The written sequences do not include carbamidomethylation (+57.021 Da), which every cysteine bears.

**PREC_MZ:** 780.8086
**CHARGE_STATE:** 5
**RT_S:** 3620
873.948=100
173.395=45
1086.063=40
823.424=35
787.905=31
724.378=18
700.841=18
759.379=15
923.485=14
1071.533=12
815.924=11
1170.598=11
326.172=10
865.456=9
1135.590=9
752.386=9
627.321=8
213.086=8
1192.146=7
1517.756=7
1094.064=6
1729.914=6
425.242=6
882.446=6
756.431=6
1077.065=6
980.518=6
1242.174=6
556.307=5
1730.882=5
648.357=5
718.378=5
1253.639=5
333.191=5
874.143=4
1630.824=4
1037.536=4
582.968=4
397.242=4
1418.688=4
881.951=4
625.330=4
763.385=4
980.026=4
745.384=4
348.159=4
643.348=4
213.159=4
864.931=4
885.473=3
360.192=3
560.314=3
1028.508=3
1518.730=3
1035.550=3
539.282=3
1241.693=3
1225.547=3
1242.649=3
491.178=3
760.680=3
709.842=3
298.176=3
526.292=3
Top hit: TGINGLSIADEVTM[Oxidation]VIVPDLVTAATRPDGTIDLAMWK
Certainty: 99%
Alternative assignments: none
Modified residues: oxidation on M14
Molecular formula: C171H283N43O56S2
Mass error: +0.2 ppm
Intensity explained: 67%
Cleavages seen: 19 of 36
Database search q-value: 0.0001
From protein: Phage tail sheath protein (FEAC_28460, A0A0D8FR14)
Species: Ferrimicrobium acidiphilum
Neutral mass: 3899.007 Da
Stretches of unproven order: T1-L6, A9-E11, T13-M14, T25-I31, L33-M35, W36-K37
Marked peaks:
m/z 873.948: y16++
m/z 1086.063: y20++
m/z 823.424: y15++
m/z 787.905: y14++
m/z 724.378: y20+++
m/z 923.485: y17++
m/z 1071.533: b11
m/z 1170.598: b12
m/z 326.172: int(PDL)
m/z 1135.590: y21++
m/z 752.386: y13++
m/z 213.086: int(PD)
m/z 1192.146: y22++
m/z 1517.756: b15
m/z 1729.914: b17
m/z 425.242: int(IVPD)
m/z 756.431: b8
m/z 1077.065: y20-H2O++
m/z 556.307: b6
m/z 648.357: y5
m/z 1253.639: b13-H2O
m/z 333.191: y2
m/z 1630.824: b16
m/z 1037.536: y19++
m/z 582.968: y16+++
m/z 1418.688: b14
m/z 625.330: b7-H2O
m/z 763.385: y6
m/z 980.026: y18++
m/z 348.159: int(VTM[Oxidation])
m/z 643.348: b7
m/z 213.159: int(VI)
m/z 864.931: y16-H2O++
m/z 539.282: b6-NH3
m/z 526.292: int(PDLVT)

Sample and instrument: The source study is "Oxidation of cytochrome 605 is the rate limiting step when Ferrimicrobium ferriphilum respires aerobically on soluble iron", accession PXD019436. Organism of origin: Ferrimicrobium acidiphilum DSM 19497. Sample conditions: run type: fraction series; strain: DSM 19497; material: cells; fraction: basic reverse phase fraction 04. Digest: trypsin. The fragmentation method was HCD, and the measurements were made on Orbitrap Fusion.